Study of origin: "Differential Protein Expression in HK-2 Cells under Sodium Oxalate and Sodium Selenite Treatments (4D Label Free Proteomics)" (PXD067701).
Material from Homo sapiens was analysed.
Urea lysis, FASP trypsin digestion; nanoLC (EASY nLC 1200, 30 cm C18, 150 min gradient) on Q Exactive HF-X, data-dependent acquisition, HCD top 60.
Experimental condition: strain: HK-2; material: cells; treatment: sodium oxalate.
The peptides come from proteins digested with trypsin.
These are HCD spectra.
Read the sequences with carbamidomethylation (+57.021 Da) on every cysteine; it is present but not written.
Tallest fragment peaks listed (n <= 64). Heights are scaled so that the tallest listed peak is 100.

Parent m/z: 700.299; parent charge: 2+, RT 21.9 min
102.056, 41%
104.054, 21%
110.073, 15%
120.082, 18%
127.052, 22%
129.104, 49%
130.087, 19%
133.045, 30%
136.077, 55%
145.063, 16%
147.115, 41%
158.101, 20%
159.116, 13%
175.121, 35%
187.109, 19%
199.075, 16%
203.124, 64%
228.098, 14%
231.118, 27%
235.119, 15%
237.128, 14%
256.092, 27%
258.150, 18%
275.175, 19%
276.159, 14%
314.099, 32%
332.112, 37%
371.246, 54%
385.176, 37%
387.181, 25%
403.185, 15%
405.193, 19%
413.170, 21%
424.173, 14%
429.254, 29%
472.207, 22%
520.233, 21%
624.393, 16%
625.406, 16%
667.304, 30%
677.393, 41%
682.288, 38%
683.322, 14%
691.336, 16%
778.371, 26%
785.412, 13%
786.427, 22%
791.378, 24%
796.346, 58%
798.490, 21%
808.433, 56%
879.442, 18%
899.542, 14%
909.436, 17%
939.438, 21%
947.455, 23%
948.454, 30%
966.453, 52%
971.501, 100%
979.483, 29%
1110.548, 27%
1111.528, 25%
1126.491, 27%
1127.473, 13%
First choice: GSECGIEFDEEK (prob. 99%)
Monoisotopic mass: 1398.5609 Da | From protein: Dolichyl-diphosphooligosaccharide--protein glycosyltransferase 48 kDa subunit (DDOST, P39656) | Location: 142-153 | Stretches of unproven order: G1-S2, D9-E10
Peak identities:
m/z 102.056: imm E
m/z 120.082: imm F
m/z 127.052: b2-H2O
m/z 129.104: y1-H2O
m/z 130.087: y1-NH3
m/z 133.045: imm C(cam)
m/z 145.063: b2
m/z 147.115: y1
m/z 258.150: y2-H2O
m/z 276.159: y2
m/z 520.233: y4
m/z 667.304: y5
m/z 796.346: y6
m/z 909.436: y7
m/z 948.454: y8-H2O
m/z 966.453: y8
m/z 1126.491: y9